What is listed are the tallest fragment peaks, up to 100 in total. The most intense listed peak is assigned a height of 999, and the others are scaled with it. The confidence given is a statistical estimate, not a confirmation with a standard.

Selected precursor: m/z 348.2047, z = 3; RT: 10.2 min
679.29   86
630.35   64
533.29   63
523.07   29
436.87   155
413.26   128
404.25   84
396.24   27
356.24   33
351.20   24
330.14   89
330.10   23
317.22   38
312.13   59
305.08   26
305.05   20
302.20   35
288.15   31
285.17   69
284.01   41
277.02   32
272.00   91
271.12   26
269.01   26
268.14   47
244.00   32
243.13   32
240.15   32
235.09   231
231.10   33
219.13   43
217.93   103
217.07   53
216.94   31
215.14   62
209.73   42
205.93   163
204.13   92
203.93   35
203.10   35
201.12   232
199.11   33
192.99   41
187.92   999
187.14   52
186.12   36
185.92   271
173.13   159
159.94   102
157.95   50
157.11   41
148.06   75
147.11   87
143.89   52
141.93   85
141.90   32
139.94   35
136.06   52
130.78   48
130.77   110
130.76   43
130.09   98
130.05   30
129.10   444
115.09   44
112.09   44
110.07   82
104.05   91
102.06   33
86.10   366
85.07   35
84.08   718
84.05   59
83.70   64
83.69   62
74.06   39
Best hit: RQKPESLGK
P(correct): 0.99
Other candidates: none close
Mods: none
Elemental formula: C44H79N15O14
Calculated monoisotopic mass: 1041.5931 Da
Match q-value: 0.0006
Source protein: HEAT repeat-containing protein 1 (HEATR1, Q9H583)
Residues: 310-318
Taxon: Homo sapiens
Neutral mass: 1041.592 Da
Stretches of unproven order: R1-Q2
Peaks accounted for: 84.08 imm(K-NH3), 129.10 y1-H2O, 86.10 imm(L/I), 413.26 b3, 130.09 y1-NH3, 204.13 y2, 147.11 y1, 404.25 y4, 285.17 b2, 630.35 y6, 533.29 y5, 84.05 imm(E-H2O), 268.14 b2-NH3, 112.09 imm(R-NH3), 74.06 y1++, 317.22 y3, 186.12 y2-H2O, 102.06 imm(E), 396.24 b3-NH3

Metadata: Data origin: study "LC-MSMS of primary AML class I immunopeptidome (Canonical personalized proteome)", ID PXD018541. This one is from Homo sapiens. About 98 million thawed leukemic blasts were snap-frozen. MHC class I peptides were immunopurified and analysed by label-free LC-MS/MS on a Q Exactive HF, mostly in two technical replicates per sample. Experimental condition: material: leukemic blasts; clinical group: acute myeloid leukemia; extract: MHC class I peptides. Data were acquired on peptides that had not been treated with a protease. The peptides were measured on Q Exactive HF.